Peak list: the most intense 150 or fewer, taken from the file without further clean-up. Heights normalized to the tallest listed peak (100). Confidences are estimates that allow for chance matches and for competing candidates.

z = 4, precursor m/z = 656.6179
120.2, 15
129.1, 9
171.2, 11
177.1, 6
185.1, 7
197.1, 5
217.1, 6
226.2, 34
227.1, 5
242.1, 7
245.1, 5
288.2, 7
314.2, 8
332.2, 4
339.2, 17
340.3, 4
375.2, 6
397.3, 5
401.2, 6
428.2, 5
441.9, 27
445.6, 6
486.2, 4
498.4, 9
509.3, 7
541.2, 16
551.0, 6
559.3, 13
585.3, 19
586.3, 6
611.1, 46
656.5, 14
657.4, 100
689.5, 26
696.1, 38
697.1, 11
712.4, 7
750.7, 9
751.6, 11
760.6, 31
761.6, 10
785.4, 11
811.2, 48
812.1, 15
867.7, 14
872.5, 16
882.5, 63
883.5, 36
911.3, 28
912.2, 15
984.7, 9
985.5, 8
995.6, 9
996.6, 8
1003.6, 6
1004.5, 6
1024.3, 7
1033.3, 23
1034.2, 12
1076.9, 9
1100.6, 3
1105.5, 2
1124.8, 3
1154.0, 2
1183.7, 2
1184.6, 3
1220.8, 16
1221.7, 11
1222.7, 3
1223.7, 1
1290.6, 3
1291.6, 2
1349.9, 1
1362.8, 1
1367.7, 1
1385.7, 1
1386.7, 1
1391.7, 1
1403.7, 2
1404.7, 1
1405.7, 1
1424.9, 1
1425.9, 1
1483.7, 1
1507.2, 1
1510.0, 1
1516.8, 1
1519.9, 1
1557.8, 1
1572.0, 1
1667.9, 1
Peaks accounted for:
397.3: y3
498.4: y4
585.3: y5
785.4: y7
882.5: y8
441.9: y8(2+)
995.6: y9
1220.8: y11
611.1: y11(2+)
696.1: y13(2+)
1519.9: y14
760.6: y14(2+)
811.2: y15(2+)
867.7: y16(2+)
911.3: y17(2+)
984.7: y18(2+)
1033.3: y19(2+)
689.5: y19(3+)
1076.9: y20(2+)
1154.0: y22(2+)
171.2: b2
375.2: b4
559.3: b6
1003.6: b10
1290.6: b13
1403.7: b14
129.1: y1-H2O
242.1: y2-H2O
1024.3: y19-H2O(2+)
872.5: b9-H2O
541.2: b6-H2O or y15(3+)
750.7: y21(3+) or b15(2+)
586.3: y5 isotope
883.5: y8 isotope
1221.7: y11 isotope
1291.6: b13 isotope
1404.7: b14 isotope
Top hit: IGFGPSPFSLTEGLPKIPSISTHIK
P(correct): 99%
Modifications: none
Bond coverage: 19 of 24
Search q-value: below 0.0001
Precursor neutral mass: 2622.442 Da

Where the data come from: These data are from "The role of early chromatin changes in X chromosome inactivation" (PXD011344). Organism of origin: Mus musculus. Experimental condition: strain: TX1072 female embryonic stem cell line or derived clone; material: embryonic stem cell nuclear extract; extract: anti-FLAG immunoprecipitation, on-bead digest. Peptides were produced with trypsin as the protease. The mass spectrometer used was Orbitrap Fusion, with HCD as the fragmentation method. Fragment m/z values are accurate only to about 0.5.